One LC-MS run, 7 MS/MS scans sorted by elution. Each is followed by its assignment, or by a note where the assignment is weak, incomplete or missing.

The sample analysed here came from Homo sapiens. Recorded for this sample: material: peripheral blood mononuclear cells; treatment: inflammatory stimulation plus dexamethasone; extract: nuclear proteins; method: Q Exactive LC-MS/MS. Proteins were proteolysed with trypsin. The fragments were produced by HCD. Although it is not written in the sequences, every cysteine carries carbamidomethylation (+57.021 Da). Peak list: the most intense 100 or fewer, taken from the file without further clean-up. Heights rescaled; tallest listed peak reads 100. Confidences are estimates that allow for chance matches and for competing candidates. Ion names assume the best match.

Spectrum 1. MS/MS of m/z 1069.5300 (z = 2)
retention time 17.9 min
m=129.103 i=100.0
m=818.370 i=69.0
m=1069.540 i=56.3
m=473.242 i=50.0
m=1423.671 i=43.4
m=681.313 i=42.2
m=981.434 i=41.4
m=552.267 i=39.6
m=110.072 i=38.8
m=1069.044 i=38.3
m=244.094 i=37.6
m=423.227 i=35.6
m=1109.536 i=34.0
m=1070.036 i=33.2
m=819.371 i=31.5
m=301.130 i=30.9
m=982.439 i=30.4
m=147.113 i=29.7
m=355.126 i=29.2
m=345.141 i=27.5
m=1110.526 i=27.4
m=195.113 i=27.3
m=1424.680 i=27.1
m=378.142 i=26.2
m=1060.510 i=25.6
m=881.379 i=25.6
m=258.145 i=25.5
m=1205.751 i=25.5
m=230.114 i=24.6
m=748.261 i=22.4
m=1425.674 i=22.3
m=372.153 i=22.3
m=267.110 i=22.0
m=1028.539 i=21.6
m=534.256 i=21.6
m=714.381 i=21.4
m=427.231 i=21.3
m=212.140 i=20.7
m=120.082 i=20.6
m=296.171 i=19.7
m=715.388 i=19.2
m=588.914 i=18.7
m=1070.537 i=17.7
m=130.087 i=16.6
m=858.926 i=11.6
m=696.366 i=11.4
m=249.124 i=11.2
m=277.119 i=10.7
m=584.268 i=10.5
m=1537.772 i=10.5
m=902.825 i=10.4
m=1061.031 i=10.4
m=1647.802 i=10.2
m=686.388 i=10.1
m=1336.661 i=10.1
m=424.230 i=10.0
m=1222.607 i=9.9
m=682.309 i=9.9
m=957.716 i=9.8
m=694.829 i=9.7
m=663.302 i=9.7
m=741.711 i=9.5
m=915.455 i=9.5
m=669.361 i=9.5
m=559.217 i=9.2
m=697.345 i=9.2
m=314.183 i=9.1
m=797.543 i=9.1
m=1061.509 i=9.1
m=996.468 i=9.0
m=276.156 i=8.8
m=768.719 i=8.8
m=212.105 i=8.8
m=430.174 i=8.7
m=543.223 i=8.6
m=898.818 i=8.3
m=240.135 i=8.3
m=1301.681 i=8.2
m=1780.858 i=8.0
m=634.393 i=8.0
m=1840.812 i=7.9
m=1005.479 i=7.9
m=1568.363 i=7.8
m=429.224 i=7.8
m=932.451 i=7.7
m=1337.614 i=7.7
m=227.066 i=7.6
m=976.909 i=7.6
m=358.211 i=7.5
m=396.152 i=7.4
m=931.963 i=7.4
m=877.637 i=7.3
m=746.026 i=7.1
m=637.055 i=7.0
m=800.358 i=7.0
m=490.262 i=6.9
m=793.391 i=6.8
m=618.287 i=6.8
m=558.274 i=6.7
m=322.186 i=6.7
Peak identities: 147.113 [y1 +K], 276.156 [y2 +E], 423.227 [y3 +F], 552.267 [y4 +E], 681.313 [y5 +E], 818.370 [y6 +H], 981.434 [y7 +Y], 1109.536 [y8 +K], 1222.607 [y9 +I], 1336.661 [y10 +N], 1423.671 [y11 +S], 358.211 [b3 +KTQ], 473.242 [b4 +D], 714.381 [b6 +QI], 915.455 [b8 +SN], 1028.539 [b9 +I], 129.103 [y1-H2O], 130.087 [y1-NH3], 258.145 [y2-H2O], 534.256 [y4-H2O], 663.302 [y5-H2O], 800.358 [y6-H2O], 1647.802 [y13-NH3], 996.468 [y16-NH3++], 212.140 [b2-H2O], 584.268 [b5-NH3], 696.366 [b6-H2O], 697.345 [b6-NH3], 1301.681 [b11-H2O], 686.388 [a6], 1060.510 [p-NH3++], 212.105 [int. TQ-H2O], 230.114 [int. TQ], 244.094 [int. QD], 249.124 [int. EF-CO], 267.110 [int. HE], 277.119 [int. EF], 301.130 [int. YH], 345.141 [int. TQD], 372.153 [int. QDQ], 378.142 [int. HEE-H2O], 396.152 [int. HEE], 429.224 [int. KYH], 430.174 [int. YHE], 543.223 [int. HEEF], 559.217 [int. YHEE], 110.072 [Imm-H], 120.082 [Imm-F], 424.230 [y3 M+1], 715.388 [b6 M+1], 819.371 [y6 M+1], 982.439 [y7 M+1], 1424.680 [y11 M+1], 1425.674 [y11 M+2]
Peptide: KTQDQISNIKYHEEFEK selected as M+1
Assignment confidence: highly likely, 90%

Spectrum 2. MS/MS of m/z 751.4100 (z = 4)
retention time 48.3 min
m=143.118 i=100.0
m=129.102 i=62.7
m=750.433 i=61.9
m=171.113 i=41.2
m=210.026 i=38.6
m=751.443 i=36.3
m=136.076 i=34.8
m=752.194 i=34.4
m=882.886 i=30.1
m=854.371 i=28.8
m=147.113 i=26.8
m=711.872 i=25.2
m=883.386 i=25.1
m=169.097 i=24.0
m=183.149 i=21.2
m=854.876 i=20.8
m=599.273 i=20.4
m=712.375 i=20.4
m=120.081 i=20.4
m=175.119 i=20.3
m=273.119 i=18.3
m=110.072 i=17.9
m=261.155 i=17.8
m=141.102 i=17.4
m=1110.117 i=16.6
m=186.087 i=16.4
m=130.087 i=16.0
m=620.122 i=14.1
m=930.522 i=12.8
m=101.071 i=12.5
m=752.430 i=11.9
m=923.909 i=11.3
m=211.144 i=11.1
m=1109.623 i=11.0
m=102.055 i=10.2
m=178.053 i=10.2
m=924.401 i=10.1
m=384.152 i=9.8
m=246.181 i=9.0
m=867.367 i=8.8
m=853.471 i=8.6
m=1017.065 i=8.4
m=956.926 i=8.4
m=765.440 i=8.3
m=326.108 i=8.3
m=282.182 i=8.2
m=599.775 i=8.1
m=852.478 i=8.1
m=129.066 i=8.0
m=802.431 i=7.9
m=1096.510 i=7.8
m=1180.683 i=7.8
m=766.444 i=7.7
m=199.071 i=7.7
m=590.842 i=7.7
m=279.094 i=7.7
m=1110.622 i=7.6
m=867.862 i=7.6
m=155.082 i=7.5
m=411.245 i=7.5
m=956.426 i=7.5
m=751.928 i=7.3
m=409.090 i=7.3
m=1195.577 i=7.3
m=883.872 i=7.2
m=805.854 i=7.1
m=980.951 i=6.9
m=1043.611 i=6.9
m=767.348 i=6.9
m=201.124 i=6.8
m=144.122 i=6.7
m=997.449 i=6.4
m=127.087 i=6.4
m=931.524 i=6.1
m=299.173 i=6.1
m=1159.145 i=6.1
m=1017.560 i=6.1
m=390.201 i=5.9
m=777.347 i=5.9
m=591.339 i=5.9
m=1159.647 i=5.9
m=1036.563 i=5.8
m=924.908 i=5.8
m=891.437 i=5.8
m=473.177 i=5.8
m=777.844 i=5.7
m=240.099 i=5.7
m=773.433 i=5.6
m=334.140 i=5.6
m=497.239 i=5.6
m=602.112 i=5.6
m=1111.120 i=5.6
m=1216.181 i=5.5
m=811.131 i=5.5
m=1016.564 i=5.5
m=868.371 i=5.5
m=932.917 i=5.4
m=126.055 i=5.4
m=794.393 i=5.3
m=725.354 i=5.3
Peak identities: 147.113 [y1 +K], 246.181 [y2 +V], 802.431 [y7], 930.522 [y8 +K], 1043.611 [y9 +L], 1180.683 [y10 +H], 590.842 [y10++], 1016.564 [y17++], 1109.623 [y19++ +SV], 1159.145 [y20++ +V], 171.113 [b2 +AV], 129.102 [y1-H2O], 130.087 [y1-NH3], 143.118 [a2], 299.173 [int. QGL], 101.071 [Imm-Q], 102.055 [Imm-E], 110.072 [Imm-H], 144.122 [a2 M+1], 591.339 [y10++ M+1], 931.524 [y8 M+1], 1017.065 [y17++ M+1], 1017.560 [y17++ M+2], 1110.117 [y19++ M+1], 1110.622 [y19++ M+2], 1111.120 [y19++ M+3], 1159.647 [y20++ M+1]
Peptide: AVESGQ[+0.9840]LVSVHEKESIKHLKEEQGLVK
Assignment confidence: more likely than not, 70%
Also possible: AVESGQLVSVHEKESIKHLKEEQGLVK selected as M+1, less likely, 15%
Deamidation and a 13C precursor both add about 1 Da.

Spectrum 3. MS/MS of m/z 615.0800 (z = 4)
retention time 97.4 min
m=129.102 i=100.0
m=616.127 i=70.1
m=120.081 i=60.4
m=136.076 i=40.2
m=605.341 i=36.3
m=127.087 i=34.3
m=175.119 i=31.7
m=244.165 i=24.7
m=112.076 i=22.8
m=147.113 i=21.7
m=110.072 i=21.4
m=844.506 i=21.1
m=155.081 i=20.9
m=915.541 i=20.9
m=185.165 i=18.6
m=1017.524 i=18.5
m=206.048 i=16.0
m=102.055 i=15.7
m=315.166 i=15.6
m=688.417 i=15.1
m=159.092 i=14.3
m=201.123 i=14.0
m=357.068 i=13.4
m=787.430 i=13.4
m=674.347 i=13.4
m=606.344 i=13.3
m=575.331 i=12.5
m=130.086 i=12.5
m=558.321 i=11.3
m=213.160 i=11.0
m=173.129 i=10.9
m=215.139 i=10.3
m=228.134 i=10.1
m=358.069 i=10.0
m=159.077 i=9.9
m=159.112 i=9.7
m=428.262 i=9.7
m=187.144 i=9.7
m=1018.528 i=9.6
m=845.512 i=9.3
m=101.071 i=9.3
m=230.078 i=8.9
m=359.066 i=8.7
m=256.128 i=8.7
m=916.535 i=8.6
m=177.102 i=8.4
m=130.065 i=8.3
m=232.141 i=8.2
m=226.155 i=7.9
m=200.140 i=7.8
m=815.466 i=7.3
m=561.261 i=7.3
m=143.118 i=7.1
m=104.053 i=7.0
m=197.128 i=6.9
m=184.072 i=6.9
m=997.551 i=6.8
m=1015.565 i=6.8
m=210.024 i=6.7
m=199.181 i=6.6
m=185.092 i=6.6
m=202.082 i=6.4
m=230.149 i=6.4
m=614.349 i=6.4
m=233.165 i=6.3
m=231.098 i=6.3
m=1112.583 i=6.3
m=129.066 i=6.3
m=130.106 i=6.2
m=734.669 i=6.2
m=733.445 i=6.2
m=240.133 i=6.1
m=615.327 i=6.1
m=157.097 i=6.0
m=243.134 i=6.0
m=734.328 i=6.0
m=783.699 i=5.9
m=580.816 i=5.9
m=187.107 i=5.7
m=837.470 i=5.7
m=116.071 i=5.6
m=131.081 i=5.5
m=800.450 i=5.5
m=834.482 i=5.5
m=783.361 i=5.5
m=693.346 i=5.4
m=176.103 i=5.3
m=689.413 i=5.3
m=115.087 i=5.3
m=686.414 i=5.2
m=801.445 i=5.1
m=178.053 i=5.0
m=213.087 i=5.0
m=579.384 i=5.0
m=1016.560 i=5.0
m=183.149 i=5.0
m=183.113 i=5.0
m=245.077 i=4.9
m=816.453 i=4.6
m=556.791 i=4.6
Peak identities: 147.113 [y1 +K], 244.165 [y2 +P], 558.321 [y6], 686.414 [y7 +K], 815.466 [y8 +E], 1015.565 [y10 +SI], 155.081 [b2 +GP], 1112.583 [b11], 556.791 [b11++], 129.102 [y1-H2O], 130.086 [y1-NH3], 226.155 [y2-H2O], 997.551 [y10-H2O], 127.087 [a2], 101.071 [Imm-Q], 102.055 [Imm-E], 104.053 [Imm-M], 130.106 [y1-H2O M+1], 1016.560 [y10 M+1]
Peptide: GPSSVEDIKAKMQASIEKGGSLPK
Assignment confidence: highly likely, 90%

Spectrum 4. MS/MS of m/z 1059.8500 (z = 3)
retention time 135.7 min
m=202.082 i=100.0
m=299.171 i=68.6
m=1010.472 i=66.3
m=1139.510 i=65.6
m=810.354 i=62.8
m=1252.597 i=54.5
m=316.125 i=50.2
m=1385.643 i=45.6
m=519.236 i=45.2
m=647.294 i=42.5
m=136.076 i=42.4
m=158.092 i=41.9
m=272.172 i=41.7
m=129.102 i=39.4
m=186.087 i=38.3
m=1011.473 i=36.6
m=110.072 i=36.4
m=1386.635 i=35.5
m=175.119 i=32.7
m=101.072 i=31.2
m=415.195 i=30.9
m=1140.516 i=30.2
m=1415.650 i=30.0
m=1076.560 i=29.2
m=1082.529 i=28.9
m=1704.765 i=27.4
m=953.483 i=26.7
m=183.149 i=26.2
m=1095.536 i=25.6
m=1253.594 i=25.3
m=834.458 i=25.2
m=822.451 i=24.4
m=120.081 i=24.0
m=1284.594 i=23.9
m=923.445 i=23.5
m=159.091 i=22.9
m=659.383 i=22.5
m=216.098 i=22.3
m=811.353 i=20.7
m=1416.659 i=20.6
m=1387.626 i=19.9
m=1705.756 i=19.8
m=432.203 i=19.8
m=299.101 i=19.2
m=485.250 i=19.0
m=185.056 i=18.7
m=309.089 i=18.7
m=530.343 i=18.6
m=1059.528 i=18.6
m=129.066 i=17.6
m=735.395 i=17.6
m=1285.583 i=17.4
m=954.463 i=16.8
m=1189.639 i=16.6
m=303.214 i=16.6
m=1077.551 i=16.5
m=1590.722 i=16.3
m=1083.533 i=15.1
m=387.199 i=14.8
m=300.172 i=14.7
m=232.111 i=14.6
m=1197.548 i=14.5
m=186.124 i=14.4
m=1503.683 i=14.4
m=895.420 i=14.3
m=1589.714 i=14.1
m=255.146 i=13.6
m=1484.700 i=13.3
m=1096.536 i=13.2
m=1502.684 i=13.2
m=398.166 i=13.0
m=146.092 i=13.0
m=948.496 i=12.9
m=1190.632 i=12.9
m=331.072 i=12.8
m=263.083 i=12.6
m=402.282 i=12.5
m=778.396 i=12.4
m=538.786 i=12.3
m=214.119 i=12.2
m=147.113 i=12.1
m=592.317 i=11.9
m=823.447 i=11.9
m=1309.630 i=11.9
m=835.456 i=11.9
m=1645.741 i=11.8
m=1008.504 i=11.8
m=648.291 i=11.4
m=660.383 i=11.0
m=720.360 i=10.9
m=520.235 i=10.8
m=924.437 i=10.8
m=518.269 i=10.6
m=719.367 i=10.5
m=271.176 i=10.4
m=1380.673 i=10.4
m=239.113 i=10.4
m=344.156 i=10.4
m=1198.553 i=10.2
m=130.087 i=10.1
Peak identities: 147.113 [y1 +K], 303.214 [y2 +R], 402.282 [y3 +V], 530.343 [y4 +Q], 659.383 [y5 +E], 822.451 [y6 +Y], 953.483 [y7 +M], 1082.529 [y8 +E], 1197.548 [y9 +D], 1284.594 [y10 +S], 1385.643 [y11 +T], 1484.700 [y12 +V], 186.087 [b2 +NA], 299.171 [b3 +L], 485.250 [b4 +W], 735.395 [b6 +LH], 834.458 [b7 +V], 948.496 [b8 +N], 1076.560 [b9 +Q], 538.786 [b9++], 1189.639 [b10 +L], 129.102 [y1-H2O], 130.087 [y1-NH3], 158.092 [a2], 271.176 [a3], 344.156 [int. SQQ], 101.072 [Imm-Q], 110.072 [Imm-H], 136.076 [Imm-Y], 159.091 [Imm-W], 300.172 [b3 M+1], 660.383 [y5 M+1], 835.456 [b7 M+1], 1083.533 [y8 M+1], 1190.632 [b10 M+1], 1198.553 [y9 M+1], 1386.635 [y11 M+1]
Peptide: NALWLHVNQLSQQCVTSDEMYEQVRK selected as M+1
Assignment confidence: highly likely, 90%

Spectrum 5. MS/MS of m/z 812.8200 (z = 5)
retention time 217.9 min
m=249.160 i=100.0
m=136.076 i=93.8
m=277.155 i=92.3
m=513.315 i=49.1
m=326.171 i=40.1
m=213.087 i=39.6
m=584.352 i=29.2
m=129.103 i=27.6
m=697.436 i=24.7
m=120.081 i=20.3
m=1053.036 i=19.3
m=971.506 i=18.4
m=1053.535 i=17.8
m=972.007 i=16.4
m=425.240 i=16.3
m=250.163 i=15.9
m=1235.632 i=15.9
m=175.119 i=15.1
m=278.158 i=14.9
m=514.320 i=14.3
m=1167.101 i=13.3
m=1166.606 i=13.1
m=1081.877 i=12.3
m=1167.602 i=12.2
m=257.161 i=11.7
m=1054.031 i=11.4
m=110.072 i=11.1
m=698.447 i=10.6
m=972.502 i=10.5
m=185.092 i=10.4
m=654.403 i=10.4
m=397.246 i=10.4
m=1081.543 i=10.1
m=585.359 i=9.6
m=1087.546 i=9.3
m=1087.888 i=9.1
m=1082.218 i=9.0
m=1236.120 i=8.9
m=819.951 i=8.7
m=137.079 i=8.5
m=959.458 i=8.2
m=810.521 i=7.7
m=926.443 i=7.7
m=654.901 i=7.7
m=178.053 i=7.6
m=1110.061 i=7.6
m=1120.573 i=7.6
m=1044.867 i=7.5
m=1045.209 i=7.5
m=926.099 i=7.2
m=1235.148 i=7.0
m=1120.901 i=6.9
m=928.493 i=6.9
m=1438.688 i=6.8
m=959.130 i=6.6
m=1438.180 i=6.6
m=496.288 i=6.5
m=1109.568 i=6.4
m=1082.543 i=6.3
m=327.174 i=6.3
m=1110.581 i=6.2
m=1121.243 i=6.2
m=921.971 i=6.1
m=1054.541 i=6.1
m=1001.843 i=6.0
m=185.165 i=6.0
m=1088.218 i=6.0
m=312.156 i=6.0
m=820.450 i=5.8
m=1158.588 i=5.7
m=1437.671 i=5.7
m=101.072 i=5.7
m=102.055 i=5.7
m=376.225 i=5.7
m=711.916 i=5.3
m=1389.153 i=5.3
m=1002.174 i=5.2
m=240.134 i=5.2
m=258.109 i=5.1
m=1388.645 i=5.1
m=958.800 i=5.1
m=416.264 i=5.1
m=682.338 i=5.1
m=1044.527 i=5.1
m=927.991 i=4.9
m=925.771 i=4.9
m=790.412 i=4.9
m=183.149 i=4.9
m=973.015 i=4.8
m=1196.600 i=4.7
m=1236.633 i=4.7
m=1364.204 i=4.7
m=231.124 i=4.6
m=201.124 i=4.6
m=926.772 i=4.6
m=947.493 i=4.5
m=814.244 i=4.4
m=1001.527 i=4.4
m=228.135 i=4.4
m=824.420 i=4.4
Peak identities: 175.119 [y1 +R], 416.264 [y3 +LQ], 513.315 [y4 +P], 257.161 [y4++], 584.352 [y5 +A], 697.436 [y6 +L], 810.521 [y7 +I], 654.403 [y12++], 711.916 [y13++ +D], 819.951 [y15++ +SE], 927.991 [y17++ +SE], 971.506 [y18++ +S], 1053.036 [y19++ +Y], 1109.568 [y20++ +L], 1166.606 [y21++ +N], 1235.148 [y22++ +H], 1001.527 [y26+++], 1044.527 [y27+++ +E], 1087.546 [y28+++ +Q[+0.9840]], 1120.573 [y29+++ +V], 1196.600 [y31+++ +DL], 277.155 [b2 +YL], 376.225 [b3 +V], 921.971 [b15++], 496.288 [y4-NH3], 397.246 [y7-NH3++], 249.160 [a2], 185.092 [int. PD-CO], 213.087 [int. PD], 228.135 [int. NL], 312.156 [int. VPD], 326.171 [int. PDL], 425.240 [int. LVPD], 101.072 [Imm-Q], 102.055 [Imm-E], 110.072 [Imm-H], 136.076 [Imm-Y], 137.079 [Imm-Y M+1], 250.163 [a2 M+1], 278.158 [b2 M+1], 327.174 [int. PDL M+1], 514.320 [y4 M+1], 585.359 [y5 M+1], 654.901 [y12++ M+1], 820.450 [y15++ M+1], 928.493 [y17++ M+1], 972.007 [y18++ M+1], 972.502 [y18++ M+2], 1044.867 [y27+++ M+1], 1045.209 [y27+++ M+2], 1053.535 [y19++ M+1], 1054.031 [y19++ M+2], 1054.541 [y19++ M+3], 1087.888 [y28+++ M+1], 1088.218 [y28+++ M+2], 1110.061 [y20++ M+1], 1120.901 [y29+++ M+1], 1121.243 [y29+++ M+2], 1167.101 [y21++ M+1], 1167.602 [y21++ M+2]
Peptide: YLVPDLVQ[+0.9840]EYIEKHNLYSSESEDRNAGVILAPLQR
Assignment confidence: more likely than not, 70%
Also possible: YLVPDLVQEYIEKHN[+0.9840]LYSSESEDRNAGVILAPLQR, less likely, 25%; YLVPDLVQEYIEKHNLYSSESEDRNAGVILAPLQR selected as M+1, less likely, 5%

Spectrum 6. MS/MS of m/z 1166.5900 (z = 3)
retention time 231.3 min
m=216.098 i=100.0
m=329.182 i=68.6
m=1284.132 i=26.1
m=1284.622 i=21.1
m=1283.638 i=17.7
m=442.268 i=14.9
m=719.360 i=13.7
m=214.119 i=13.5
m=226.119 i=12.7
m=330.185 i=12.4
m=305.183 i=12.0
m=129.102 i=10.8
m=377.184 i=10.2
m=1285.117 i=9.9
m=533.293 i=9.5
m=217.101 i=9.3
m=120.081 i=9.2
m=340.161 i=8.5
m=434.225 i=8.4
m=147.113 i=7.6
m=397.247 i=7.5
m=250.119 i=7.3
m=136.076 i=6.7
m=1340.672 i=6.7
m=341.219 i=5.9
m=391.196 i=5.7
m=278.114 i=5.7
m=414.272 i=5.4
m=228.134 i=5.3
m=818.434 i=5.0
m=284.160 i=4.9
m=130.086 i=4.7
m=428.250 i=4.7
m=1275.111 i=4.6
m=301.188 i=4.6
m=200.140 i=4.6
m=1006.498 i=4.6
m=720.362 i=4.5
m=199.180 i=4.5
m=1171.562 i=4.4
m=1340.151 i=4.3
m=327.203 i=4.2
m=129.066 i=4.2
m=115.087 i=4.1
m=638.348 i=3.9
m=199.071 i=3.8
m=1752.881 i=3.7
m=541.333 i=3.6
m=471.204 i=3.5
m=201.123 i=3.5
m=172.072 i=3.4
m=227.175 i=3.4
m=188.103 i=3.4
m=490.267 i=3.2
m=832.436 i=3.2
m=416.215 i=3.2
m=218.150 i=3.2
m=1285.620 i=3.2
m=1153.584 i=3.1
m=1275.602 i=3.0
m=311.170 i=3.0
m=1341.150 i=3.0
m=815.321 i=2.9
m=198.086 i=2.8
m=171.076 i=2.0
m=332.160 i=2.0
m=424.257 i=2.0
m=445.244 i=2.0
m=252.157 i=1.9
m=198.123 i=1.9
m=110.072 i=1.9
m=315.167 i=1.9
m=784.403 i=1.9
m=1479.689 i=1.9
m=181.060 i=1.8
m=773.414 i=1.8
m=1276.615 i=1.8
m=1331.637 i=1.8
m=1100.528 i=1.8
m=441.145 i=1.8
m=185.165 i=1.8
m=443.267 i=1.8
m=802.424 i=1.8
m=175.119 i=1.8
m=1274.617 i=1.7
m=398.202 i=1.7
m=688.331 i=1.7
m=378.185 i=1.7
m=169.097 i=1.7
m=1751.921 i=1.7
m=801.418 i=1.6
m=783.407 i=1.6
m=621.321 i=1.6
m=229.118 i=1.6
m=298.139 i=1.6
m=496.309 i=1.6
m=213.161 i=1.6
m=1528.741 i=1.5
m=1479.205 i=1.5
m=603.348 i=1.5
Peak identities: 147.113 [y1 +K], 218.150 [y2 +A], 305.183 [y3 +S], 434.225 [y4 +E], 533.293 [y5 +V], 719.360 [y7 +GE], 832.436 [y8 +I], 1006.498 [y10 +SS], 1153.584 [y11 +F], 1751.921 [y16], 1171.562 [y21++], 1340.672 [y24++ +LPQ], 1479.205 [y26++ +NY], 1528.741 [y27++ +V], 216.098 [b2 +TN], 329.182 [b3 +L], 442.268 [b4 +I], 541.333 [b5 +V], 818.434 [b7 +NY], 129.102 [y1-H2O], 130.086 [y1-NH3], 200.140 [y2-H2O], 201.123 [y2-NH3], 416.215 [y4-H2O], 1275.111 [y23-H2O++], 1331.637 [y24-H2O++], 198.086 [b2-H2O], 199.071 [b2-NH3], 311.170 [b3-H2O], 424.257 [b4-H2O], 638.348 [b6-NH3], 801.418 [b7-NH3], 188.103 [a2], 301.188 [a3], 414.272 [a4], 185.165 [int. IV-CO], 198.123 [int. PQ-CO], 199.180 [int. LI-CO], 213.161 [int. IV], 214.119 [int. VN], 226.119 [int. PQ], 227.175 [int. LI], 228.134 [int. NL], 229.118 [int. EV], 250.119 [int. NY-CO], 278.114 [int. NY], 327.203 [int. IVN], 341.219 [int. NLI], 377.184 [int. VNY], 391.196 [int. NYL], 490.267 [int. IVNY], 120.081 [Imm-F], 136.076 [Imm-Y], 217.101 [b2 M+1], 330.185 [b3 M+1], 378.185 [int. VNY M+1], 443.267 [b4 M+1], 720.362 [y7 M+1], 1275.602 [y23-H2O++ M+1]
Peptide: TNLIVNYLPQN[+0.9840]MTQDELRSLFSSIGEVESAK
Assignment confidence: about even, 50%
Also possible: TNLIVNYLPQNMTQ[+0.9840]DELRSLFSSIGEVESAK, less likely, 30%; TNLIVN[+0.9840]YLPQNMTQDELRSLFSSIGEVESAK, less likely, 15%
Too few site-determining ions to place the modification firmly.

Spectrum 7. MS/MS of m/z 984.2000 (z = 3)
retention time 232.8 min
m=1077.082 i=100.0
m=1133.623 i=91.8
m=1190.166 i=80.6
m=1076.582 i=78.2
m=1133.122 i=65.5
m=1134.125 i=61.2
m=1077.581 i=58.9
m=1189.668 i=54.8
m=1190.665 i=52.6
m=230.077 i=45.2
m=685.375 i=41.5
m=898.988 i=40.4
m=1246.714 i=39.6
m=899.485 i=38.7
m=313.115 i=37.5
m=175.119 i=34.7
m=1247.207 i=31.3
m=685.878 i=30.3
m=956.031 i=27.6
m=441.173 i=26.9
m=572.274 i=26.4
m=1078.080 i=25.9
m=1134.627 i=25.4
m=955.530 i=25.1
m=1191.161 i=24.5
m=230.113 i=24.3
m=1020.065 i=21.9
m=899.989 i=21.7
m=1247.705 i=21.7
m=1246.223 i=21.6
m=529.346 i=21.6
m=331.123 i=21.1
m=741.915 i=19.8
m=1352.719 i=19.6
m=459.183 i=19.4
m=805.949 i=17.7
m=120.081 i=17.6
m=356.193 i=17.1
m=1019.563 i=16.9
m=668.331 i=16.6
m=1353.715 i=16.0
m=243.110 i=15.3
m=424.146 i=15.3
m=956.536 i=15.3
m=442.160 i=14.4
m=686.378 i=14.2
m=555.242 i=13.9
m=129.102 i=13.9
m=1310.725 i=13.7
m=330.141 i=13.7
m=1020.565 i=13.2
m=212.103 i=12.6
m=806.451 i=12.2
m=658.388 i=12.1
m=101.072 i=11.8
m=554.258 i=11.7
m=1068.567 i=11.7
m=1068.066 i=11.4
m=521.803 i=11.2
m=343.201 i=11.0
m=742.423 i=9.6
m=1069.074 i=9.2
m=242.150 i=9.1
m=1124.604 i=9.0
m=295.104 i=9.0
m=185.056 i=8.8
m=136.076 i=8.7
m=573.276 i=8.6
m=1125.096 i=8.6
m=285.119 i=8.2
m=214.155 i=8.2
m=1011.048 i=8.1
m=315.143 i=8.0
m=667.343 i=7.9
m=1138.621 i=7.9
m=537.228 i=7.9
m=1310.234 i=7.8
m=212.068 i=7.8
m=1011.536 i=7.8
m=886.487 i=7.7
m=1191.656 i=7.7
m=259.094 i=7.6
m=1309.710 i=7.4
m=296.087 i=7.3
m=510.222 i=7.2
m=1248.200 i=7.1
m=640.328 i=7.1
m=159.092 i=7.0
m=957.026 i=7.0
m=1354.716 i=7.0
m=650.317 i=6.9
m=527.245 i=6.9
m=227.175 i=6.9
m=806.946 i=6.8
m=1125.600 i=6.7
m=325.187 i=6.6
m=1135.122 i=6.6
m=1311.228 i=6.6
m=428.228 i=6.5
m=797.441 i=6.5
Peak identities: 175.119 [y1 +R], 529.346 [y5], 658.388 [y6 +E], 521.803 [y9++ +RVE], 685.375 [y12++ +PTE], 741.915 [y13++ +L], 805.949 [y14++ +Q], 898.988 [y15++ +W], 955.530 [y16++ +L], 1019.563 [y17++ +Q], 1076.582 [y18++ +N], 1133.122 [y19++ +I], 1189.668 [y20++ +L], 1310.234 [y22++ +QL], 230.077 [b2 +DN], 331.123 [b3 +T], 459.183 [b4 +Q], 572.274 [b5 +L], 1352.719 [b23++], 797.441 [y14-NH3++], 1011.048 [y17-NH3++], 1068.066 [y18-NH3++], 1124.604 [y19-NH3++], 212.068 [b2-H2O], 313.115 [b3-H2O], 441.173 [b4-H2O], 442.160 [b4-NH3], 554.258 [b5-H2O], 555.242 [b5-NH3], 667.343 [b6-H2O], 668.331 [b6-NH3], 212.103 [int. TQ-H2O], 214.155 [int. QL-CO], 227.175 [int. LL], 230.113 [int. TQ], 242.150 [int. QL], 243.110 [int. NQ], 259.094 [int. EE], 315.143 [int. WQ], 356.193 [int. INQ], 428.228 [int. QLW], 101.072 [Imm-Q], 159.092 [Imm-W], 573.276 [b5 M+1], 685.878 [y12++ M+1], 686.378 [y12++ M+2], 742.423 [y13++ M+1], 806.451 [y14++ M+1], 806.946 [y14++ M+2], 899.485 [y15++ M+1], 899.989 [y15++ M+2], 956.031 [y16++ M+1], 956.536 [y16++ M+2], 1020.065 [y17++ M+1], 1020.565 [y17++ M+2], 1068.567 [y18-NH3++ M+1], 1069.074 [y18-NH3++ M+2], 1077.082 [y18++ M+1], 1077.581 [y18++ M+2], 1078.080 [y18++ M+3], 1133.623 [y19++ M+1], 1134.125 [y19++ M+2], 1134.627 [y19++ M+3], 1190.166 [y20++ M+1], 1190.665 [y20++ M+2], 1191.161 [y20++ M+3], 1310.725 [y22++ M+1], 1311.228 [y22++ M+2]
Peptide: DNTQLLINQLWQLPTERVEEAIVAR selected as M+1
Assignment confidence: highly likely, 90%